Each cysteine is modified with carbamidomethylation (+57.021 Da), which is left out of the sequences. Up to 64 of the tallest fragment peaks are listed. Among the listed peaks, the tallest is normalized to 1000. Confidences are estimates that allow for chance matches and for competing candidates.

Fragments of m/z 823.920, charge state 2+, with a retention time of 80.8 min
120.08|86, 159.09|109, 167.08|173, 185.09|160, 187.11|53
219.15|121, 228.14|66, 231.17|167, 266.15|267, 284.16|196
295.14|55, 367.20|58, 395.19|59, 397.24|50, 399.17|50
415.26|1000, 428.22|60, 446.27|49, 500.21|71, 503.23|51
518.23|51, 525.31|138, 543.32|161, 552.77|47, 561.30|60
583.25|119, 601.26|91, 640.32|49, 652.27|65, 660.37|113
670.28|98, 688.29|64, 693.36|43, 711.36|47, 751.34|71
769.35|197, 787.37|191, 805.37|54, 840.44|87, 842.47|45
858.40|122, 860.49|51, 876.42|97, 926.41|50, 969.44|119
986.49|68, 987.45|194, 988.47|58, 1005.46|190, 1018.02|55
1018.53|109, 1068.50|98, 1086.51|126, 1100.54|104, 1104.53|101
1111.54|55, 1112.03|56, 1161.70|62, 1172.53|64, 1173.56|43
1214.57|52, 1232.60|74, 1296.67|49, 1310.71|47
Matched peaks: 231.17 -> y2; 415.26 -> y4; 543.32 -> y5; 842.47 -> y8; 518.23 -> b4; 805.37 -> b7; 876.42 -> b8; 1005.46 -> b9; 1104.53 -> b10; 1232.60 -> b11; 397.24 -> y4-H2O; 525.31 -> y5-H2O; 399.17 -> b3-H2O; 500.21 -> b4-H2O; 601.26 -> b5-H2O; 787.37 -> b7-H2O; 858.40 -> b8-H2O; 987.45 -> b9-H2O; 1086.51 -> b10-H2O; 1214.57 -> b11-H2O; 167.08 -> internal-PS-H2O; 185.09 -> internal-PS; 187.11 -> internal-SV; 228.14 -> internal-VQ; 266.15 -> internal-PSV-H2O; 284.16 -> internal-PSV; 428.22 -> internal-AEVQ; 159.09 -> imm. W
Candidate peptides:
1. ETWTTSVAEVQPSVL 0.99
Elemental formula: C73H115N17O26 | Monoisotopic mass: 1645.8199 Da | Intensity explained: 61% | Bonds covered: 7 of 14 | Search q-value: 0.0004 | Protein's organism: Bos taurus | Precursor neutral mass: 1645.825 Da | Termini: one end was not made by the enzyme | Residues whose order the peaks leave open: E1-T4, T5-V7, P12-S13, V14-L15

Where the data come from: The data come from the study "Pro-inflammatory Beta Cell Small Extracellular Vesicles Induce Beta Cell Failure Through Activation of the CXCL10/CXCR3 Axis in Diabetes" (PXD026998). The specimen is from Mus musculus. Conditions of this sample: strain: MIN6; material: small extracellular vesicles from beta cells. Protease: trypsin. These are HCD spectra acquired on Orbitrap Fusion Lumos.